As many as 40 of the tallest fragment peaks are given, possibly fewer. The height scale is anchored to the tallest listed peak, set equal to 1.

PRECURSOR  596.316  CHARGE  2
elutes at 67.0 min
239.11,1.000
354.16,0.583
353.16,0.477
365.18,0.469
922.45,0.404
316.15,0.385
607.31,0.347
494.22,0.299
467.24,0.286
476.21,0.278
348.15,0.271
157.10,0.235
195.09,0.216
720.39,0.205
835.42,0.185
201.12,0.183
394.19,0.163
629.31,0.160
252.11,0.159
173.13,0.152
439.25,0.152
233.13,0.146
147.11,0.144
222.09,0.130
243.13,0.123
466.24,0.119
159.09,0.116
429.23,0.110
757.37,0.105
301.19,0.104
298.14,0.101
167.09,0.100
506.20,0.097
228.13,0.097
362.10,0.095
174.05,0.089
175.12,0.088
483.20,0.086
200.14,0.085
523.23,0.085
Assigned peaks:
147.11: y1 +K
365.18: y2 +W(diox)
494.22: y3 +E
607.31: y4 +L
720.39: y5 +I
835.42: y6 +D
922.45: y7 +S
157.10: b2 +GV
348.15: y2-NH3
476.21: y3-H2O
298.14: int(ISD-H2O)
316.15: int(ISD)
429.23: int(ISDI)
159.09: immonium W
Interpretation: GVISDILEW(diox)K (good, 90%)
Modified residues: dioxidation on W9; Chemical formula: C54H86N12O18; Monoisotopic mass: 1190.6183 Da; Explained intensity: 41%; Bond coverage: 8 of 9; Taxon: Homo sapiens; Neutral mass: 1190.617 Da; Order not fixed by the main ion series: G1-V2

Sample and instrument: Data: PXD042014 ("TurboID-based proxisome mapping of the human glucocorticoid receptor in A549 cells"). Sample origin: Homo sapiens. Recorded for this sample: strain: A549; material: cells; extract: streptavidin pull-down of biotinylated proteins. For digestion, trypsin was used. Instrument used: Q Exactive HF. Fragmentation used: HCD.